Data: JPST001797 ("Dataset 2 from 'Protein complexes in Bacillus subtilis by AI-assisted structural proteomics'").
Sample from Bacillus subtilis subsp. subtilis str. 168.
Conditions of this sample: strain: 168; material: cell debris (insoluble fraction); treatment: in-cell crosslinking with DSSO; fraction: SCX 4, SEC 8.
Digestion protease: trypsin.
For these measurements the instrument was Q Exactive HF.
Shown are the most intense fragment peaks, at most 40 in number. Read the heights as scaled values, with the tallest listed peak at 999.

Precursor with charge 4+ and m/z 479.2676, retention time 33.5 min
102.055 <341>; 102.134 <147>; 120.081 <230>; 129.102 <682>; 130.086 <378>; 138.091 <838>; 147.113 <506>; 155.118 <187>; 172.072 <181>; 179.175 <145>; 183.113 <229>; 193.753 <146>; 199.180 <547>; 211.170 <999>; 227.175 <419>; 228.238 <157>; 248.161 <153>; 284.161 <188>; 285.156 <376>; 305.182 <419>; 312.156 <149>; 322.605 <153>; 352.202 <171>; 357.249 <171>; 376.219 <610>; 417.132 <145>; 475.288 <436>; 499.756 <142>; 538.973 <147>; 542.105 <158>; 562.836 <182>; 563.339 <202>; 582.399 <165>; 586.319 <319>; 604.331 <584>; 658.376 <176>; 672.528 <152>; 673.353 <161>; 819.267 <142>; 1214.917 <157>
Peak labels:
y1 +K	147.113
y2 +T	248.161
y3 +G	305.182
y4 +A	376.219
y5 +V	475.288
y6 +E	604.331
y7^2+ +V	352.202
b2 +LL	227.175
y1-18	129.102
y1-17	130.086
y6-18	586.319
a2	199.180
LNG internal	285.156
imm E	102.055
Best hit: LLNGLEKPTSGTVEVAGTK [0.90]
Modifications: none; Calculated monoisotopic mass: 1913.0470 Da; Precursor error: -3.0 ppm; Bonds covered: 8 of 18; Taxon: Bacillus subtilis; Neutral mass: 1913.041 Da; Residues whose order the peaks leave open: N3-T12